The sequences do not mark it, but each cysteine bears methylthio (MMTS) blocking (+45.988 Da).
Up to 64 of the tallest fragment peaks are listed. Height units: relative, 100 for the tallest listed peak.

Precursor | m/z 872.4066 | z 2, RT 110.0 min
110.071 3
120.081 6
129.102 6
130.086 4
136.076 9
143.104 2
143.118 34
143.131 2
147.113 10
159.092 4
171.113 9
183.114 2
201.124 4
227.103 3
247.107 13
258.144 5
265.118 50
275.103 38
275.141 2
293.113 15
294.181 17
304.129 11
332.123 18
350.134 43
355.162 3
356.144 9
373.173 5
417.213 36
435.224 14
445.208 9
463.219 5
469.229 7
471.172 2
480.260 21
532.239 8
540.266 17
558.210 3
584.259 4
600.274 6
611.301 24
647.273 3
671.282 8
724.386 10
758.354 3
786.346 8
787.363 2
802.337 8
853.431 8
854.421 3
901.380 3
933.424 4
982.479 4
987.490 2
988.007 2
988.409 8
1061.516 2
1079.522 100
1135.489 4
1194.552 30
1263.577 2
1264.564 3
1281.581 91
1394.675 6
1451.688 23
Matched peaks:
imm(F): 120.08
y1-H2O: 129.10
y1-NH3: 130.09
imm(Y): 136.08
int GI-CO: 143.12
y1: 147.11
imm(W): 159.09
int GI: 171.11
int IS-H2O: 183.11
int IS: 201.12
int PE: 227.10
int GIS: 258.14
a2: 265.12
b2-H2O: 275.10
b2: 293.11
y2: 294.18
b3-H2O: 332.12
b3: 350.13
int PEE: 356.14
int GISD: 373.17
a4: 435.22
b4-H2O: 445.21
b4: 463.22
int PEEI: 469.23
int DPEE: 471.17
y3: 480.26
b5-H2O: 532.24
y8++: 540.27
int PEEIM: 600.27
y4: 611.30
b6-H2O: 647.27
y5: 724.39
int PEEIMW: 786.35
y6: 853.43
y7: 982.48
y8-H2O: 1061.52
y8: 1079.52
y9: 1194.55
y10-H2O: 1263.58
y10: 1281.58
y11: 1394.68
y12: 1451.69
Suggested sequence: EYGISDPEEIMWFK, firm
Mods: none
Calculated mass: 1742.7862 Da
Mass error: +7.1 ppm
Backbone bonds with an ion: 12 of 13
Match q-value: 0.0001
Protein: Peroxisomal acyl-coenzyme A oxidase 1 (Acox1, P07872)
Protein's organism: Rattus norvegicus
Precursor neutral mass: 1742.799 Da

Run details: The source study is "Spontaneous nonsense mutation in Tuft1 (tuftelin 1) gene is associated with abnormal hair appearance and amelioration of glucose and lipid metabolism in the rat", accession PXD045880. Species: Rattus norvegicus. Recorded for this sample: strain: BXH6 recombinant inbred; material: liver; genotype: Tuft1 nonsense mutant. The peptides come from proteins digested with trypsin. The spectra come from Orbitrap Exploris 480, and fragmentation was by HCD.